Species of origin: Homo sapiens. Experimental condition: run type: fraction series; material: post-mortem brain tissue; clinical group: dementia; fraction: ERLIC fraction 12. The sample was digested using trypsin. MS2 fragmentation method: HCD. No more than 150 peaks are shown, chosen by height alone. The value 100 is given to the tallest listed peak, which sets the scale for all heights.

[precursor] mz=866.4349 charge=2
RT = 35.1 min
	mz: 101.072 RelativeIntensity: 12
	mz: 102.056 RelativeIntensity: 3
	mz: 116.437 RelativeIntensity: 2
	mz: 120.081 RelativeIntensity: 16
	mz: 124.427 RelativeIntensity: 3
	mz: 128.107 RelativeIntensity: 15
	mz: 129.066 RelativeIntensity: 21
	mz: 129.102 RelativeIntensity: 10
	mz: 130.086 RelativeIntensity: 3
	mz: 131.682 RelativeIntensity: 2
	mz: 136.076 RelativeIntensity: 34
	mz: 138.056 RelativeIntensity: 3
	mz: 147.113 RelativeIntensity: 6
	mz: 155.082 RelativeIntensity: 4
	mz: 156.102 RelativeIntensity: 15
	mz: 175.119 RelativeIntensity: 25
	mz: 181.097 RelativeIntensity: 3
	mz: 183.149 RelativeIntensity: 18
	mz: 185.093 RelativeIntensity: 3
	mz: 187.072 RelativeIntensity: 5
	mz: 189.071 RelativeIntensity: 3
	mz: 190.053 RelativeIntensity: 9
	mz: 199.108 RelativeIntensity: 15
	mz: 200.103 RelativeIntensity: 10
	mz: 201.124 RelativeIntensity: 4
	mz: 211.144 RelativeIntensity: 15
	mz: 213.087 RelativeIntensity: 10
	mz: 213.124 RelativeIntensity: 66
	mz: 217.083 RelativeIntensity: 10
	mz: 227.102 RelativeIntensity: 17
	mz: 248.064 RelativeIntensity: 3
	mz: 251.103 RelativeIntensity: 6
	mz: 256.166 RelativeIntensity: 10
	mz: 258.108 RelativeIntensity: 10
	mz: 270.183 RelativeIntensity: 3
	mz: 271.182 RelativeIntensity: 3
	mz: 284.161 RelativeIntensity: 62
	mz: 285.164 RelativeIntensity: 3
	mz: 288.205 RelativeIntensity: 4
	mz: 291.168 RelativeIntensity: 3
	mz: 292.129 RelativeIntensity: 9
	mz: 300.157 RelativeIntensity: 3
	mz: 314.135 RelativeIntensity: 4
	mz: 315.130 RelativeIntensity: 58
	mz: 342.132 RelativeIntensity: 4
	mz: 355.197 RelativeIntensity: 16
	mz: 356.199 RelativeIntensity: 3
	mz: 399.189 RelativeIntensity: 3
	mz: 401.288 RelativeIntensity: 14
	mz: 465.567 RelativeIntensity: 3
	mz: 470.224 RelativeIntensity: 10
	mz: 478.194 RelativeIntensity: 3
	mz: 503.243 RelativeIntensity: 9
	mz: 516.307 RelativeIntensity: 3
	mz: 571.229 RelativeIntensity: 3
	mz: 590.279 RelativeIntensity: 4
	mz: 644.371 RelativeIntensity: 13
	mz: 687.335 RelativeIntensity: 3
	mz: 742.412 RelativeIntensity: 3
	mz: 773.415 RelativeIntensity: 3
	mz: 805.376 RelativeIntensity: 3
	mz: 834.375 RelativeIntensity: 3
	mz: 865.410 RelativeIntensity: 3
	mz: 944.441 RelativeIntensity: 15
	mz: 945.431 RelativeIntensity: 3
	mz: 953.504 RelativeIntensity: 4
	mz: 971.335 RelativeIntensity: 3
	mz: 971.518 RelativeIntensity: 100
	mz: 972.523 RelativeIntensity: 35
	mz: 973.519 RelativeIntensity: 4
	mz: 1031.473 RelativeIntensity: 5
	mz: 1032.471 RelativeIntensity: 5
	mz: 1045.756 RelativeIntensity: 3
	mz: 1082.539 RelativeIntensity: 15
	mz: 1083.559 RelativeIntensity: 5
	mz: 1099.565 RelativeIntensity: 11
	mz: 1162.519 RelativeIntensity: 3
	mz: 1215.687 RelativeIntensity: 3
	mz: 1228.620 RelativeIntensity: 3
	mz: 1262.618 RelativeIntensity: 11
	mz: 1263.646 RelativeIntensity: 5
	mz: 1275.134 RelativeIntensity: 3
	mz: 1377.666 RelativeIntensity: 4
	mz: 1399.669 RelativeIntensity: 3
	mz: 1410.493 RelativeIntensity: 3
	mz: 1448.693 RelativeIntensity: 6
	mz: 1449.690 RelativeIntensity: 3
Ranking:
1. [+42.0106]-IGAADYQPTEQDILR (99%)
Formula: C75H118N20O27; Calculated monoisotopic mass: 1730.8475 Da; Precursor mass error: +4.5 ppm; Taxon: Homo sapiens; Measured neutral mass: 1730.855 Da; Order not shown by the fragments: P8-T9
What each peak is: 101.072 Q immonium, 102.056 E immonium, 128.107 a1, 129.066 int GA, 136.076 Y immonium, 156.102 b1, 175.119 y1, 181.097 int PT-H2O, 187.072 int AD, 199.108 int PT, 200.103 int GAA, 213.124 b2, 256.166 a3, 258.108 int EQ, 284.161 b3, 285.164 b3+i, 288.205 y2, 292.129 int YQ, 315.130 int GAAD, 355.197 b4, 356.199 b4+i, 401.288 y3, 470.224 b5, 478.194 int ADYQ, 516.307 y4, 644.371 y5, 773.415 y6, 953.504 y8-H2O, 971.518 y8, 972.523 y8+i, 973.519 y8+2i, 1082.539 y9-NH3, 1099.565 y9, 1377.666 y11, 1448.693 y12, 1449.690 y12+i